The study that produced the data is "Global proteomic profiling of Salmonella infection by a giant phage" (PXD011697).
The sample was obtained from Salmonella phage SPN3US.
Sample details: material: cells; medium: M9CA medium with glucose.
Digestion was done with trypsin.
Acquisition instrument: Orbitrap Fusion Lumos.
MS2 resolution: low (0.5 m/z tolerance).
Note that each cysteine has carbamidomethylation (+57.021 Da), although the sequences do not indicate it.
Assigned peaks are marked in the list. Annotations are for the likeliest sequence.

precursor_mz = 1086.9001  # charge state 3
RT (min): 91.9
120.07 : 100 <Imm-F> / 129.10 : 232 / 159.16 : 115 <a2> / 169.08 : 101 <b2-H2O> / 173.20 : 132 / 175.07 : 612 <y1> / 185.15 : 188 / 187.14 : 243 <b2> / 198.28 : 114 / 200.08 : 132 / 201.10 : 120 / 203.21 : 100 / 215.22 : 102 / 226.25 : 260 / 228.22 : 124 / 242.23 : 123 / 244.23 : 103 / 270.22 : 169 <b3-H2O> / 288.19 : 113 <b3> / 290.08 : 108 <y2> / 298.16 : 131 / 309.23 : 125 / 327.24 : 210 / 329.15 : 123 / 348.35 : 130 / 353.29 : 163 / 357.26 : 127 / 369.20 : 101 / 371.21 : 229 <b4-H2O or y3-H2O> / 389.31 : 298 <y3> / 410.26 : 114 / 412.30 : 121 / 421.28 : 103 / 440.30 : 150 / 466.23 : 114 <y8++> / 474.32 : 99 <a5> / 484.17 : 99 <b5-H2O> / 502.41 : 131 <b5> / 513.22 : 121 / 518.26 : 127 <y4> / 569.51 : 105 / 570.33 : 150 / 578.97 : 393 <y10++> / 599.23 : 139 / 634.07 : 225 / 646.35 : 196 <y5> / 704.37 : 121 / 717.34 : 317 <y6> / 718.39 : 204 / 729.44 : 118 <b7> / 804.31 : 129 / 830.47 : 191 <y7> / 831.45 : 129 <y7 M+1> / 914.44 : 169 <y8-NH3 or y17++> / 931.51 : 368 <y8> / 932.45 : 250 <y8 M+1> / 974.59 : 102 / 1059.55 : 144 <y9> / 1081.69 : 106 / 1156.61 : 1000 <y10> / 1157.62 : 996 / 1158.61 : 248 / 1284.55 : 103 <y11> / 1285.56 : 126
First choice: GETTLNLSLFLKDPATTTAQPQTLAQEVDR (very strong)
Modifications: none | Chemical formula: C141H232N38O50 | Precursor error: +0.2 ppm | Cleavages seen: 15 of 29 | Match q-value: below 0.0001 | Measured neutral mass: 3257.678 Da